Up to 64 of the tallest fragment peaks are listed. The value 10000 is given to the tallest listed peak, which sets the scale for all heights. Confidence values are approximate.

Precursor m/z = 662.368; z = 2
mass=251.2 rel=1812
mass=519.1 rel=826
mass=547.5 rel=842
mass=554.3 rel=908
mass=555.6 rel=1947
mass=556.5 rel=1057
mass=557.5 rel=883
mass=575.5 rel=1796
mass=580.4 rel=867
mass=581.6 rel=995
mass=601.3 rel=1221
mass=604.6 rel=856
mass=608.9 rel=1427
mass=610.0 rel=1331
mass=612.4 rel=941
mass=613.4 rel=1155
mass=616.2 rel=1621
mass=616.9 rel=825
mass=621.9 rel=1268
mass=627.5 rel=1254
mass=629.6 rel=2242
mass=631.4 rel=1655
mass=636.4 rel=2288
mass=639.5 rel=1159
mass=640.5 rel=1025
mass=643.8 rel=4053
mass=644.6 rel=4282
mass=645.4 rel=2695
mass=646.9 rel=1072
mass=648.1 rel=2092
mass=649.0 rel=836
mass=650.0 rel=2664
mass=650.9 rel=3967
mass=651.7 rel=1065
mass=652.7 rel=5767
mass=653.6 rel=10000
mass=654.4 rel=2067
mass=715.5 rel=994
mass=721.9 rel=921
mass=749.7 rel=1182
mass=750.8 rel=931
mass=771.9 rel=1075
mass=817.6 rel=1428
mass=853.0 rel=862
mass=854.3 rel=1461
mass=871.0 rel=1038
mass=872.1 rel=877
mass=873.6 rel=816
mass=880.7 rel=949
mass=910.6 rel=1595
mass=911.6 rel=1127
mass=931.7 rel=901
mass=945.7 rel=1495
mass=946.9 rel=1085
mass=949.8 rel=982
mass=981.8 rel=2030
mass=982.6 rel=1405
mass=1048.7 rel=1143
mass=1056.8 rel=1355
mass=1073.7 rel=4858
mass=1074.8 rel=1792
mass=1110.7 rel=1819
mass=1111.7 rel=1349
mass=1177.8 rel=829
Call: HLQQIESIVEK
ID confidence: 99%
Lower-ranked matches: none close
Modified residues: none; Chemical formula: C58H98N16O19; Organism: Selaginella moellendorffii; Measured neutral mass: 1322.721 Da; Order not shown by the fragments: H1-L2, I5-E6, S7-V9
Identified fragments: 653.6 p-H2O++; 1073.7 y9+; 251.2 b2+; 575.5 y5+; 1074.8 y9+ 13C; 945.7 y8+; 817.6 y7+; 749.7 b6+; 1048.7 b9+; 946.9 y8+ 13C; 931.7 b8-H2O+; 1177.8 b10+

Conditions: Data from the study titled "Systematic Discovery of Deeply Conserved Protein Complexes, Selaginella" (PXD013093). Sample: Selaginella moellendorffii. The sample was digested using trypsin. The peptides were measured on Orbitrap Fusion Lumos. Fragment masses are of low resolution, good to about 0.5 m/z.